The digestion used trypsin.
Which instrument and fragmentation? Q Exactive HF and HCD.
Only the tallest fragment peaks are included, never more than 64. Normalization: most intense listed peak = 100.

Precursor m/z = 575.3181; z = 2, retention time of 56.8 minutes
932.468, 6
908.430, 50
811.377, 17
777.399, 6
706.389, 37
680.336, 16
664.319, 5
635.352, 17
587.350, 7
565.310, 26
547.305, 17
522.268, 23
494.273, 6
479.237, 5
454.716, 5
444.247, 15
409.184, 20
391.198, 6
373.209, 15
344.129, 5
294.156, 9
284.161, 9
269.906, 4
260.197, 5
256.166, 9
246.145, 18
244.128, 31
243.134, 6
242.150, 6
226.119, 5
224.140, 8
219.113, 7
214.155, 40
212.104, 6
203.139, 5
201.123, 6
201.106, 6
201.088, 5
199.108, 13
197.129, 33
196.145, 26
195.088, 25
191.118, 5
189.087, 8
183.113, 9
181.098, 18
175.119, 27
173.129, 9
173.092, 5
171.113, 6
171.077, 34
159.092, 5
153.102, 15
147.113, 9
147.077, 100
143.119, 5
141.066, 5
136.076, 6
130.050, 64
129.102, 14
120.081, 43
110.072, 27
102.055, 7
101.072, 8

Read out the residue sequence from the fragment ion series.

Neutral mass 1148.622 Da (precursor m/z 575.3181, 2+).

Starting from water plus a proton (19.018), the y series reads from the C-terminus:
y1 147.077: +128.059 = Q
y2 246.145: +99.068 = V
y4 444.247: +198.102 = a gap (could be P + T, in either order)
Mass difference, last y ion to MH+: 705.38 = an unresolved gap

b series, read from the N-terminus, starting from a proton (1.007):
b2 195.088: +194.081 = a gap (could be G + H, in either order)
b3 294.156: +99.068 = V
b4 409.184: +115.028 = D
b5 522.268: +113.084 = L/I
b6 635.352: +113.084 = L/I
b7 706.389: +71.037 = A

The steps fix <194.081>VDLLA<198.102>VQ, where a mass stands for residues that they leave open. Any L could be I.

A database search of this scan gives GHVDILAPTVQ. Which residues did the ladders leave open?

194.081: GH, 194.080 by calculation
198.102: PT, 198.100 by calculation
Peptide mass: 1148.619 Da (calculated).

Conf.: almost certain, 99%
Labelled peaks: 147.077 = y1+, 246.145 = y2+, 444.247 = y4+, 195.088 = b2+, 294.156 = b3+, 409.184 = b4+, 522.268 = b5+, 635.352 = b6+, 706.389 = b7+, 130.050 = y1-NH3+, 494.273 = a5+, 101.072 = Imm-Q, 110.072 = Imm-H